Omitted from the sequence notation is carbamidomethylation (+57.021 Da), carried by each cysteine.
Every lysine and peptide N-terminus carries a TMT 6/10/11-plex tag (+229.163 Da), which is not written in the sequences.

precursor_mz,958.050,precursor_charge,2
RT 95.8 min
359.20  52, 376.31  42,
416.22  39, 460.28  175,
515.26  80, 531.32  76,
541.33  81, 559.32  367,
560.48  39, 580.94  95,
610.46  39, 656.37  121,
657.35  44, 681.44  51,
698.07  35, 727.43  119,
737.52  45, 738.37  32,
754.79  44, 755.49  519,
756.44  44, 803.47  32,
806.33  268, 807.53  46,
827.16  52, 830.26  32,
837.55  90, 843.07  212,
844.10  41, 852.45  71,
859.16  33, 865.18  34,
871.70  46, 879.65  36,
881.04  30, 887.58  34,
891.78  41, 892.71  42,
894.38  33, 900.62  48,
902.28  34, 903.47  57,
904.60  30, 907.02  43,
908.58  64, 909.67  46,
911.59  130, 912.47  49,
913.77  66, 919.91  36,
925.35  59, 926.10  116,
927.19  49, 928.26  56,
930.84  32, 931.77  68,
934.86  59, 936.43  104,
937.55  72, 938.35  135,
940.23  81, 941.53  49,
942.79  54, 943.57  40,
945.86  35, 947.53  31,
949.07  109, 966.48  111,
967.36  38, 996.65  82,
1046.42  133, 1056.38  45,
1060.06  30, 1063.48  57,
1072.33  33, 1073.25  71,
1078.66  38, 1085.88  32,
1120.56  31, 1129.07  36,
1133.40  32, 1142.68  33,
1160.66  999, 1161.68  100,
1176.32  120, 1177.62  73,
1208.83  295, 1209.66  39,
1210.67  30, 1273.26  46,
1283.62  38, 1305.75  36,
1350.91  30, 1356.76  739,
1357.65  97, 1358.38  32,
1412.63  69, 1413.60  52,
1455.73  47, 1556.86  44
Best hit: ETVPVPPEGVASFK (confidence 0.99)
Modifications: only the fixed ones | Intensity explained: 50% | Backbone bonds with an ion: 11 of 13 | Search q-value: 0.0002 | From protein: E3 ubiquitin-protein ligase TRIM56 (TRIM56, Q9BRZ2) | Residues: 61-74 | Observed mass: 1914.085 Da
Labelled peaks: 1160.66: y9 | 1356.76: y11 | 755.49: b5 | 559.32: b3 | 460.28: b2 | 656.37: b4 | 727.43: a5 | 966.48: y7 | 949.07: precursor-H2O++ | 1161.68: y9 13C | 1357.65: y11 13C | 580.94: y9++ | 837.55: y6 | 541.33: b3-H2O | 531.32: a3 | 852.45: b6 | 681.44: y4 | 737.52: b5-H2O | 1556.86: y13 | 657.35: b4 13C | 756.44: b5 13C | 376.31: y1 | 560.48: b3 13C | 610.46: y3 | 967.36: y7 13C | 1078.66: b8 | 1305.75: b11 | 1142.68: y9-H2O

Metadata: The sample comes from Homo sapiens. Sample details: fraction: 2. Cleaved with trypsin. Instrument: Orbitrap Fusion Lumos; fragmentation: CID. Fragment m/z values are accurate only to about 0.5.